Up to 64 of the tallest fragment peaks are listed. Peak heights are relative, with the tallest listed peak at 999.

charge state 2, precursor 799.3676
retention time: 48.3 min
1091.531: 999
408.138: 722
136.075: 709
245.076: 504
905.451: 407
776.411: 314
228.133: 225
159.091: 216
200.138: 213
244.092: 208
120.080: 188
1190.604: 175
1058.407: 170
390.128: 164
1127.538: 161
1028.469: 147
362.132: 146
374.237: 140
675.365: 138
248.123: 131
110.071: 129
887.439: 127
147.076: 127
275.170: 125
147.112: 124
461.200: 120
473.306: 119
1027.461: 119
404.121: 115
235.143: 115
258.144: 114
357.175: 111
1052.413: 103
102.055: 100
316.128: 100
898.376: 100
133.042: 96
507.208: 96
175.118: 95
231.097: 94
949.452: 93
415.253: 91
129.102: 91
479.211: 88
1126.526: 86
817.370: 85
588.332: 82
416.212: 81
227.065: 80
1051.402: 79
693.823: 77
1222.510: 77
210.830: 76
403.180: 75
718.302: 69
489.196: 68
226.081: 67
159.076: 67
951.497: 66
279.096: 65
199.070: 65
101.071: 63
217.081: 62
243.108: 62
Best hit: EDYVWETSDVVQK [0.99]
Modifications: none | Formula: C71H104N16O26 | Monoisotopic mass: 1596.7308 Da | Precursor mass error: -6.3 ppm | Intensity explained: 65% | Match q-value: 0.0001 | From protein: Uncharacterized protein LOC116305672 (LOC116305672, A0A6P8IWP5) | Precursor neutral mass: 1596.721 Da | Specificity: one end was not made by the enzyme
Peak identities: 101.071 is Imm-Q; 102.055 is a1; 129.102 is y1-H2O; 136.075 is Imm-Y; 147.112 is y1; 159.091 is Imm-W; 200.138 is internal VQ-CO; 217.081 is a2; 227.065 is b2-H2O; 228.133 is internal VQ; 231.097 is internal ET; 245.076 is b2; 258.144 is y2-NH3; 275.170 is y2; 279.096 is internal DY; 316.128 is internal WE; 374.237 is y3; 390.128 is b3-H2O; 403.180 is internal TSDV; 408.138 is b3; 473.306 is y4; 479.211 is a4; 489.196 is b4-H2O; 507.208 is b4; 588.332 is y5; 675.365 is y6; 776.411 is y7; 887.439 is y8-H2O; 905.451 is y8; 1091.531 is y9; 1190.604 is y10

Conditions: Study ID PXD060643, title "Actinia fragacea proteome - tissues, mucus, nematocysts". Sample species: Actinia fragacea. Recorded for this sample: extract: SDT buffer protein extract, trypsin digest. Cleaved with trypsin. The peptide ions were fragmented by HCD; the mass spectrometer was Q Exactive HF.